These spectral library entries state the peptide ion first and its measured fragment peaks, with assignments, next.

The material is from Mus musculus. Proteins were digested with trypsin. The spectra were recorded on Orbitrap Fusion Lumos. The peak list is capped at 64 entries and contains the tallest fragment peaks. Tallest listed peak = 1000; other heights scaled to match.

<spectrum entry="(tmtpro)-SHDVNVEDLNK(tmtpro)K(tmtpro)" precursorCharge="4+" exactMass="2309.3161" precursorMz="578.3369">
<productMz>110.071 136.075 149.224 186.123 201.123 214.118 230.170 253.093 256.151 285.669 305.214 323.225 349.230 388.288 392.246 406.240 451.319 477.300 478.302 501.310 529.305 535.322 538.352 551.354 561.365 562.351 572.347 592.785 644.332 697.394 715.405 717.737 743.401 754.373 774.400 784.467 790.456 829.447 841.539 857.443 883.622 911.488 918.501 928.517 932.491 936.511 956.511 997.664 1066.643 1069.647 1074.623 1090.648 1092.624 1110.748 1138.687 1194.676 1225.775 1337.805 1354.816 1365.807 1413.809 1453.885 1568.930 1734.592</productMz>
<intensity>146 24 42 48 21 34 82 20 38 18 97 46 86 52 127 28 142 25 66 202 278 36 42 42 33 103 82 24 1000 22 127 29 192 21 28 22 38 47 20 333 20 23 34 29 25 28 40 80 28 25 163 48 549 67 154 37 106 43 90 44 29 37 87 147</intensity>
<label>"imm(H)" "" "" "int. VN-CO" "" "int. VN" "" "int. HD" "b_2-H2O++" "" "intact tag" "" "" "" "b_1+" "" "y_1+" "" "" "a_2+" "b_2+" "" "" "" "" "" "" "" "b_3+" "" "a_4+" "" "b_4+" "" "" "y_8++" "" "a_5+" "" "b_5+" "y_2+" "" "" "a_6+" "" "" "b_6+" "y_3+" "" "" "" "" "" "y_4+" "" "" "y_5+" "" "y_6+" "" "" "y_7+" "" ""</label>
</spectrum>
How sure: secure, 99%

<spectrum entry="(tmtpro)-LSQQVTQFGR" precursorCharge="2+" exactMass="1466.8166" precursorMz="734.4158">
<productMz>110.071 112.087 120.080 158.092 171.076 175.111 175.119 178.304 183.055 215.113 230.114 230.170 232.140 232.176 304.161 305.214 308.193 311.170 323.225 344.156 362.181 376.286 379.209 381.227 388.288 390.304 418.298 438.270 451.320 481.286 505.329 507.267 591.289 608.316 633.389 707.375 712.401 712.741 713.078 716.454 746.402 761.447 807.558 835.441 860.515 875.453 907.623 961.563 963.500 974.518 1024.059 1050.530 1089.639 1162.708 1163.619 1235.655 1238.663 1263.670 1288.672 1289.669 1293.682 1300.634 1306.687 1449.813</productMz>
<intensity>97 76 67 123 93 67 543 107 82 65 73 418 78 91 181 488 66 79 326 105 157 77 142 124 88 215 533 93 250 63 192 122 87 126 218 65 94 82 223 65 135 373 98 163 224 101 80 194 163 171 70 599 67 78 180 80 213 70 74 164 247 105 1000 126</intensity>
<label>"" "imm(R-NH3)" "imm(F)" "y_1-NH3+" "" "" "y_1+" "" "" "y_2-NH3+" "int. TQ" "" "y_2+" "" "" "intact tag" "" "" "" "int. SQQ" "y_3-NH3+" "" "y_3+" "" "" "a_1+" "b_1+" "" "" "" "b_2+" "y_4+" "y_5-NH3+" "y_5+" "b_3+" "" "" "" "" "" "" "b_4+" "" "y_7+" "b_5+" "" "" "b_6+" "y_8+" "" "" "y_9+" "" "" "" "" "" "" "" "" "" "" "" ""</label>
</spectrum>
How sure: secure, 99%

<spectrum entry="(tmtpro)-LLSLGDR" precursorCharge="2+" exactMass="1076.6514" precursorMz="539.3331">
<productMz>110.071 112.086 115.086 116.070 120.080 156.076 158.092 175.118 201.123 230.169 233.179 261.467 273.118 278.172 282.716 295.194 305.213 312.129 312.517 321.207 323.223 330.140 347.166 348.269 378.420 388.288 390.302 391.196 392.245 418.297 440.280 442.264 443.223 451.318 460.247 466.238 468.276 524.325 525.287 531.380 547.281 581.828 590.415 600.402 618.411 637.144 651.843 660.364 713.484 731.495 773.446 788.515 845.484 848.491 899.497 902.518 903.538 905.512 916.516 944.511 946.513 1035.634 1049.560 1059.643</productMz>
<intensity>127 47 26 28 58 61 115 1000 26 113 46 27 89 32 27 27 93 27 26 37 39 155 38 31 27 28 90 40 40 276 32 54 31 75 40 28 30 40 36 255 98 88 31 80 286 27 31 146 89 97 59 62 40 114 119 49 384 134 563 40 70 40 32 120</intensity>
<label>"" "imm(R-NH3)" "" "" "" "" "y_1-NH3+" "y_1+" "int. LS" "" "" "" "y_2-NH3+" "" "" "" "intact tag" "" "" "" "" "y_3-NH3+" "y_3+" "" "" "" "a_1+" "" "" "b_1+" "" "" "y_4-NH3+" "" "y_4+" "" "" "" "" "b_2+" "y_5+" "" "a_3+" "b_3-H2O+" "b_3+" "" "" "y_6+" "b_4-H2O+" "b_4+" "" "b_5+" "" "" "" "" "b_6+" "" "" "" "" "" "" ""</label>
</spectrum>
How sure: secure, 99%